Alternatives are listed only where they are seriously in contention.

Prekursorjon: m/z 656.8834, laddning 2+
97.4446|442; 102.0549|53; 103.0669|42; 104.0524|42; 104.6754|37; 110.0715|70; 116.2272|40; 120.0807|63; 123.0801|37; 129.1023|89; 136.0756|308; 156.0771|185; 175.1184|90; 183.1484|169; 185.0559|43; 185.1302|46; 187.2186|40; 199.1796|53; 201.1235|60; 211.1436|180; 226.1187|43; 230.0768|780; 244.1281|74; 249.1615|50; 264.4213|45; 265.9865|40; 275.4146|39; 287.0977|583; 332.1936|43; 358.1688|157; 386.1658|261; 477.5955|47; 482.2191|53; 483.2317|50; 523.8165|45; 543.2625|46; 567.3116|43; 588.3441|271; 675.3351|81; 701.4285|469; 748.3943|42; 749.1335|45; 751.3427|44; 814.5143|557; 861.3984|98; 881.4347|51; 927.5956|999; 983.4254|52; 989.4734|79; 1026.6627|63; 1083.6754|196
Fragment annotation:
y_1: 175.12
y_5: 588.34
y_6: 701.43
y_7: 814.51
y_8: 927.60
y_9: 1026.66
y_10: 1083.68
b_2: 230.08
b_3: 287.10
b_4: 386.17
b_5-NH3: 482.22
a_4: 358.17
Best match: NDGVLLLQALTR - 0.99
Modified residues: none
Chemical formula: C57H101N17O18
Calculated mass: 1311.7510 Da
Error: +0.9 ppm
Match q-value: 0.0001
Precursor neutral mass: 1311.752 Da
Residues the ladder does not order: N1-D2, Q8-T11

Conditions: Species sampled: Mus musculus. Experimental condition: material: whole brain lysate immunoprecipitate; treatment: anti-Gαo IP, GTPγS; dose: 100 µM nucleotide; extract: gel plug in-gel tryptic digest. Digestion was done with trypsin. Acquisition details: instrument Q Exactive Plus, fragmentation HCD.